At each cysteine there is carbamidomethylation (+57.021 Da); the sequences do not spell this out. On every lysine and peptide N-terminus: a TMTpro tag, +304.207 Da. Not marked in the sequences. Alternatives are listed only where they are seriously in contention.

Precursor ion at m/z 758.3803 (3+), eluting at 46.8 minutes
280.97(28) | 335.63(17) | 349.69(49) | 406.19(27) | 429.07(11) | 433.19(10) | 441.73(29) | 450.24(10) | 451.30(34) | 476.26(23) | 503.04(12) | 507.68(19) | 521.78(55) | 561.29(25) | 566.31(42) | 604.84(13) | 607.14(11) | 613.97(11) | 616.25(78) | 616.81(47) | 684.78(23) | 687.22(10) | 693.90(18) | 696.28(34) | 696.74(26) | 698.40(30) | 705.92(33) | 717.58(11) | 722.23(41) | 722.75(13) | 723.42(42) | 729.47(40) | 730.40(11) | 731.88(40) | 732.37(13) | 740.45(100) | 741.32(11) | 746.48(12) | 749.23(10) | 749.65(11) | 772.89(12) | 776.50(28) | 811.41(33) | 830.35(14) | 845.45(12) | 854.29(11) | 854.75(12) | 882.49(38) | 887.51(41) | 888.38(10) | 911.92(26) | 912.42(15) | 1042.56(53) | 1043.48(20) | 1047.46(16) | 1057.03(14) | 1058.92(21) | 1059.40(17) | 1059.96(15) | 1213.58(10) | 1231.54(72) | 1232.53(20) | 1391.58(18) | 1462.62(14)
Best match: QQHIACPSCGTYN[Deamidated]K [0.99]
Mods: deamidation on N13; Chemical formula: C84[13C]14H155N23[15N]4O30S2; Calculated mass: 2272.1226 Da; Matched intensity: 63%; Cleavages seen: 12 of 13; Organism: Streptomyces formicae; Measured neutral mass: 2272.119 Da
Fragment assignments:
451.30,y1+
566.31,y2+
729.47,y3+
830.35,y4+
887.51,y5+
1047.46,y6+
1231.54,y8+
616.25,y8++
1391.58,y9+
696.28,y9++
1462.62,y10+
731.88,y10++
433.19,b1+
561.29,b2+
698.40,b3+
349.69,b3++
811.41,b4+
406.19,b4++
882.49,b5+
441.73,b5++
1042.56,b6+
521.78,b6++
613.97,b8++
693.90,b9++
722.23,b10++
772.89,b11++
854.75,b12++
1213.58,y8-H2O+
604.84,b8-H2O++
684.78,b9-H2O++
845.45,b12-H2O++
911.92,b13++ or y13-H2O++
730.40,y3+ isotope
888.38,y5+ isotope
1043.48,b6+ isotope
1232.53,y8+ isotope

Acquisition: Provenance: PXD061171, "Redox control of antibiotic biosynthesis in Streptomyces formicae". The sample derives from Streptomyces formicae. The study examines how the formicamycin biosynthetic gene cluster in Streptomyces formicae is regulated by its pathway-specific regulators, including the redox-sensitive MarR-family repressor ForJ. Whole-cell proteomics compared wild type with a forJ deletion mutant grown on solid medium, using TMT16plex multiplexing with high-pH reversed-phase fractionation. Experimental condition: material: whole-cell biomass; medium: SFM agar; time: 5 days growth. Digestion: trypsin. Mass spectrometer: Orbitrap Eclipse. Fragmentation method: CID. Fragments were measured at unit resolution, so match them within 0.5 m/z.